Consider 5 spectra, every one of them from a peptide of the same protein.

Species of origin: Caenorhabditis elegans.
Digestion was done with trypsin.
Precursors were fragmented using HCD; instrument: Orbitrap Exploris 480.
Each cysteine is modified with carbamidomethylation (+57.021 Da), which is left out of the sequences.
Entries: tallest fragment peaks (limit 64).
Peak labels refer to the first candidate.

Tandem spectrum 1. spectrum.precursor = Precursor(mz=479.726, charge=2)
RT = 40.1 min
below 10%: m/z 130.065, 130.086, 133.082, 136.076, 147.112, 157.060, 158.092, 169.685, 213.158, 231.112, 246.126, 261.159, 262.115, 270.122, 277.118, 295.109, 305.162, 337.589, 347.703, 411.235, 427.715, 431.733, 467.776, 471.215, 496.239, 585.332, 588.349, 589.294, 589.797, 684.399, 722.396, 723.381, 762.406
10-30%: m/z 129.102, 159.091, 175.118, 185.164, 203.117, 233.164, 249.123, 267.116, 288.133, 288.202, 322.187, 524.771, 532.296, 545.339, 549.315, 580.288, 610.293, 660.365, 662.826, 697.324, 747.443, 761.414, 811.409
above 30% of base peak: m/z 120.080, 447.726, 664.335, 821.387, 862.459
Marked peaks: imm(F) at 120.080; y(1)-NH3 at 158.092; y(1) at 175.118; b(2)-CH4SO at 231.112; a(2) at 267.116; b(2) at 295.109; y(2)-NH3 at 305.162; y(2) at 322.187; prec-CH4SO^2+ at 447.726; prec-NH3^2+ at 471.215; y(4)-NH3 at 532.296; y(4) at 549.315; y(5) at 664.335; y(6) at 811.409
ID: M[+15.9949]FDNLFR, probability 0.99

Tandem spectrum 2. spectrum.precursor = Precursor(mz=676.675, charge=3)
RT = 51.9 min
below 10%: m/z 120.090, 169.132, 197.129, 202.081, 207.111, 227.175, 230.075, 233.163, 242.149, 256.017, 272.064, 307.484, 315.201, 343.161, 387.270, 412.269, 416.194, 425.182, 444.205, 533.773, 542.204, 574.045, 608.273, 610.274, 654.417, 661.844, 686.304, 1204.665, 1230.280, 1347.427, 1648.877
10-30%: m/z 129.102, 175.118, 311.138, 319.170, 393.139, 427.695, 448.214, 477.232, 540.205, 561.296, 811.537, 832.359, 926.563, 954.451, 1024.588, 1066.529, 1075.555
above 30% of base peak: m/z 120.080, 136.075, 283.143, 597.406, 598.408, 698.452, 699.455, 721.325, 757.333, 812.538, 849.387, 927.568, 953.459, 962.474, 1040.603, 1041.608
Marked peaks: y(1) at 175.118; y(3) at 319.170; y(7)-H2O^2+ at 416.194; b(8)^2+ at 427.695; y(4) at 448.214; b(9)^2+ at 477.232; b(10)^2+ at 533.773; y(5) at 561.296; b(6) at 686.304; y(6) at 721.325; b(7) at 757.333; y(7)-NH3 at 832.359; y(7) at 849.387; b(9) at 953.459; y(8) at 962.474; b(10) at 1066.529; y(9) at 1075.555
ID: [+42.0106]-GEKEEAAPVLLQCLESGR, probability 0.99

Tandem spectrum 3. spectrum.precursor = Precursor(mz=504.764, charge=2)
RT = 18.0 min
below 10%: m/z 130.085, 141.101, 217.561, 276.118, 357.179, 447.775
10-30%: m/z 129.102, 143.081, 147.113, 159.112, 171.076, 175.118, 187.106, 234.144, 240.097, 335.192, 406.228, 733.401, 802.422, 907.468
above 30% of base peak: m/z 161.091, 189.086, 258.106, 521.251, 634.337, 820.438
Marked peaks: y(1)-H2O at 129.102; y(1)-NH3 at 130.085; y(1) at 147.113; internal-SV-CO at 159.112; a(2) at 161.091; b(2)-H2O at 171.076; internal-SV at 187.106; b(2) at 189.086; y(2) at 234.144; b(3)-H2O at 258.106; b(3) at 276.118; y(3) at 335.192; b(4)-H2O at 357.179; y(4) at 406.228; y(5) at 521.251; y(6) at 634.337; y(7) at 733.401; y(8)-H2O at 802.422; y(8) at 820.438; y(9) at 907.468
ID: TSSVLDATSK, probability 0.99

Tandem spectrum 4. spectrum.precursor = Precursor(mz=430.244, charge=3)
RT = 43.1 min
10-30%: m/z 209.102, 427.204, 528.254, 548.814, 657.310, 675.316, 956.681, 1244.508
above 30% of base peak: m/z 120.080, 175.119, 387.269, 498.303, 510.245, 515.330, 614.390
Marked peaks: imm(F) at 120.080; y(1) at 175.119; b(2) at 209.102; y(3) at 387.269; b(4) at 427.204; y(4)-NH3 at 498.303; b(5)-H2O at 510.245; y(4) at 515.330; b(5) at 528.254; y(5) at 614.390; b(6)-H2O at 657.310; b(6) at 675.316
ID: HAFATFVQIVR, probability 0.99

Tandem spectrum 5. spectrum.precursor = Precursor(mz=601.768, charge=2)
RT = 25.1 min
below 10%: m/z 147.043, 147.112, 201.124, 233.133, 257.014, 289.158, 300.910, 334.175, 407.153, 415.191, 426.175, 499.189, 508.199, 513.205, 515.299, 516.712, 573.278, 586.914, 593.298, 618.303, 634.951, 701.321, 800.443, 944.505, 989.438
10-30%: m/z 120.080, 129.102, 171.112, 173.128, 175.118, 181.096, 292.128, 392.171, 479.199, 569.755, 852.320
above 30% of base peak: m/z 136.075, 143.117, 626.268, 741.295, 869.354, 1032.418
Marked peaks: imm(F) at 120.080; imm(Y) at 136.075; a(2) at 143.117; b(2) at 171.112; y(1) at 175.118; internal-YQ at 292.128; b(3) at 334.175; y(3) at 392.171; internal-YQD at 407.153; y(7)-H2O^2+ at 426.175; y(4) at 479.199; y(8)-NH3^2+ at 508.199; y(8)^2+ at 516.712; y(5) at 626.268; y(6) at 741.295; y(7)-NH3 at 852.320; y(7) at 869.354; y(8) at 1032.418
ID: AVYQDFSGCR, probability 0.99

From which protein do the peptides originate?
EIF3k (CELE_T16G1.9, Q9U367).

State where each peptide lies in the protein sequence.
GEKEEAAPVLLQCLESGR (2-19), HAFATFVQIVR (386-396), AVYQDFSGCR (463-472), TSSVLDATSK (815-824), MFDNLFR (924-930).

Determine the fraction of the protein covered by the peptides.
Coverage by residue: 56 of 945 (6%).